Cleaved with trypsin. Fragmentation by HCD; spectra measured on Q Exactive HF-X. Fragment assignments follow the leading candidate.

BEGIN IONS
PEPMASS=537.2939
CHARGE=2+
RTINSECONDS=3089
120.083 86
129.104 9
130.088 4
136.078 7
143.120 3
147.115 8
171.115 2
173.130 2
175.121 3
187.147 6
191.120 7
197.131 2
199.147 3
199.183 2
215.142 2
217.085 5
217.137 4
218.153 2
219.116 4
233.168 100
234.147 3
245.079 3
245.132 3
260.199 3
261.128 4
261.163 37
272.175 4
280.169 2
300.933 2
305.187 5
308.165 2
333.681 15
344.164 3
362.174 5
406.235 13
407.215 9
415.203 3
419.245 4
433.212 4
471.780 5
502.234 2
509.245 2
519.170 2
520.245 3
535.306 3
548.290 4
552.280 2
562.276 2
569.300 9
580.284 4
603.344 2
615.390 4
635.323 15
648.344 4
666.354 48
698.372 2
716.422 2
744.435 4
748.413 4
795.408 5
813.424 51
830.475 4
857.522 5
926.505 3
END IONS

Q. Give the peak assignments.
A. 147.115 [y1 +K]; 234.147 [y2 +S]; 305.187 [y3 +A]; 406.235 [y4 +T]; 569.300 [y5 +Y]; 666.354 [y6 +P]; 333.681 [y6^2+]; 813.424 [y7 +F]; 407.215 [y7^2+]; 926.505 [y8 +I]; 261.163 [b2 +FI]; 129.104 [y1-H2O]; 130.088 [y1-NH3]; 648.344 [y6-H2O]; 795.408 [y7-H2O]; 233.168 [a2]; 217.137 [internal FP-CO]; 245.132 [internal FP]; 261.128 [internal PY]; 344.164 [internal PYT-H2O]; 362.174 [internal PYT]; 433.212 [internal PYTA]; 509.245 [internal FPYT]; 520.245 [internal PYTAS]; 120.083 [F immonium]; 136.078 [Y immonium]

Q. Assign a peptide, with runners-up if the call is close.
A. FIFPYTASK (prob. 0.99)

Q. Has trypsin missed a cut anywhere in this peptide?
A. Missed cleavages: none.

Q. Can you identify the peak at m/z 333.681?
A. That's y6^2+ at m/z 333.681, in other words the last 6 residues (PYTASK), charge 2+.